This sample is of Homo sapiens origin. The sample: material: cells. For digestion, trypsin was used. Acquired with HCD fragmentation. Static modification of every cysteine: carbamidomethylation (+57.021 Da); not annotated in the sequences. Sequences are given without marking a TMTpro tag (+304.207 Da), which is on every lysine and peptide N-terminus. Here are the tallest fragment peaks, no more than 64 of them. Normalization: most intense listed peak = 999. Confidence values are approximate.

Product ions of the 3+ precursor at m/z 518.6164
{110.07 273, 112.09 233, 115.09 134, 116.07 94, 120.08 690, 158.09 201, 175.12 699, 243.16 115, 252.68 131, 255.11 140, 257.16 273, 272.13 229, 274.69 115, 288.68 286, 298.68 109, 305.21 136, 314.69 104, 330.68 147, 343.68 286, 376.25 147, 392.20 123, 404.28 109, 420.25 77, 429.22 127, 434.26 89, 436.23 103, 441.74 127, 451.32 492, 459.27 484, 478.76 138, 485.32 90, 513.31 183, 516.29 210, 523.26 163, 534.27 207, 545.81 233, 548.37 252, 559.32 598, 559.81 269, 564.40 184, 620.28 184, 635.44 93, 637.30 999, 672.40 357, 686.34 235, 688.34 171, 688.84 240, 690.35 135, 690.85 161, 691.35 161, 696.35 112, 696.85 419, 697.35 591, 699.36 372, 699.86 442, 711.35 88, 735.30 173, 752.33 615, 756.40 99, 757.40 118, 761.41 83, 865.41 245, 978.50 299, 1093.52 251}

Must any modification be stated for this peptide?
The answer is no.

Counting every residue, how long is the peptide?
Peptide length = 10 residues.

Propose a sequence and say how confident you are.
RDLIDNSFNR, almost certain

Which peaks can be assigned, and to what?
imm. R-17: 112.09
imm. F: 120.08
y1-17: 158.09
y1: 175.12
y2-17: 272.13
b2(2+): 288.68
intact tag: 305.21
y3: 436.23
b5(2+): 459.27
b6(2+): 516.29
y4: 523.26
b2-17: 559.32
b7(2+): 559.81
y5-17: 620.28
y5: 637.30
b3-17: 672.40
y6-17: 735.30
y6: 752.33
y7: 865.41
y8: 978.50
y9: 1093.52

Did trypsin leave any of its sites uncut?
1: after R1.